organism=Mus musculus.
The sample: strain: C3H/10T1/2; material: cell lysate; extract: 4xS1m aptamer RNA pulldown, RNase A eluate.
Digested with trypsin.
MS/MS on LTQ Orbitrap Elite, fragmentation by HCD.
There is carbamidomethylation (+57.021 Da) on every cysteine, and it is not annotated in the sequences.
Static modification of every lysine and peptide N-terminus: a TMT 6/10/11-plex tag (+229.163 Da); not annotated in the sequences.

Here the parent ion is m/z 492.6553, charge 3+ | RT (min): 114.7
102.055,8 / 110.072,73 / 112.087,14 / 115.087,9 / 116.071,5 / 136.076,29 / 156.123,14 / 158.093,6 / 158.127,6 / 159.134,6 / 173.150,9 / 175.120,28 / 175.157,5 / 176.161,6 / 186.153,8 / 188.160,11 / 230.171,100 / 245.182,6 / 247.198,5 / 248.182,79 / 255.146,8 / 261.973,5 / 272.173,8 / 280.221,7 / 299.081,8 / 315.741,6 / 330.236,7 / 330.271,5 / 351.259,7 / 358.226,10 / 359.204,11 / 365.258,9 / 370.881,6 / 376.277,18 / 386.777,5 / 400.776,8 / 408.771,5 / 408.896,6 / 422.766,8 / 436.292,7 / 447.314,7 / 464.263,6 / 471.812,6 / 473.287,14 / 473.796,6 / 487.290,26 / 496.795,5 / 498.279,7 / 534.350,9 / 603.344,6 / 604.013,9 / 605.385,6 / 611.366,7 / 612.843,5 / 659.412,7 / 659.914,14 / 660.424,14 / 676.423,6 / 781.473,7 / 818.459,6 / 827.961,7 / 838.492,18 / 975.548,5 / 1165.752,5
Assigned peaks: cleaved tag (230.171), y1 (376.277), y3 (534.350), b3(2+) (365.258), b4(2+) (400.776), y2 (447.314), b5(2+) (436.292), b6(2+) (471.812), y5 (676.423), y4 (605.385)
Peptide candidates:
1. KAAAAASAK	90%
Monoisotopic mass: 1474.9440 Da
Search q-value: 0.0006
Protein's organism: Mus musculus
Order taken from the database: K1-A3